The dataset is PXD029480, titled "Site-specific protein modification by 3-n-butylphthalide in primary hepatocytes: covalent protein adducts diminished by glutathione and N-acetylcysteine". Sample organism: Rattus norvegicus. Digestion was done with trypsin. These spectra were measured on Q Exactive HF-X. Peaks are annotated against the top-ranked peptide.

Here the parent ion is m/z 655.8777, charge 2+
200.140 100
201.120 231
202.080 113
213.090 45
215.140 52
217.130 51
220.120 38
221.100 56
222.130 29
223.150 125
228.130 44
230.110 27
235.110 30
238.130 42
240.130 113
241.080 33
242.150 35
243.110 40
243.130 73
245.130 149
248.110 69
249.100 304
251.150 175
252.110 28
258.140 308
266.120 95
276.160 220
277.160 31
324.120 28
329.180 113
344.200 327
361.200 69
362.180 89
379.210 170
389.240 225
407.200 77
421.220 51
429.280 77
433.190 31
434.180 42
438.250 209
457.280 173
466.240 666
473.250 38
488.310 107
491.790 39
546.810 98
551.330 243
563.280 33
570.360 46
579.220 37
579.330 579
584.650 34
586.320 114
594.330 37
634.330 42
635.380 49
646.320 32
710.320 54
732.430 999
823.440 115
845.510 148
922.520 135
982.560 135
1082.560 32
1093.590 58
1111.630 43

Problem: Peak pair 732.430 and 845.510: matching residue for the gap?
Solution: Subtraction gives 113.080, which matches the residue mass of leucine or isoleucine (L/I) (113.084).

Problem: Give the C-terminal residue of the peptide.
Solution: Lysine (K).

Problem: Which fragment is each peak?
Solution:
mz,ion
276.160,y(2) +EK
389.240,y(3) +I
488.310,y(4) +V
635.380,y(5) +F
732.430,y(6) +P
845.510,y(7) +I
982.560,y(8) +H
491.790,y(8)(2+)
201.120,b(2) +SI
329.180,b(3) +Q
466.240,b(4) +H
579.330,b(5) +I
823.440,b(7) +PF
922.520,b(8) +V
258.140,y(2)-H2O
1093.590,y(9)-NH3
546.810,y(9)-H2O(2+)
438.250,a(4)
551.330,a(5)
242.150,int IQ
245.130,int PF
251.150,int HI
344.200,int PFV
379.210,int IQH
457.280,int IPFV
586.320,int PFVIE

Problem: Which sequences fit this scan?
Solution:
  SIQHIPFVIEK [0.99]

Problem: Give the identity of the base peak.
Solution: For m/z 732.430, the assignment is y(6): the last 6 residues (PFVIEK), charge 1+.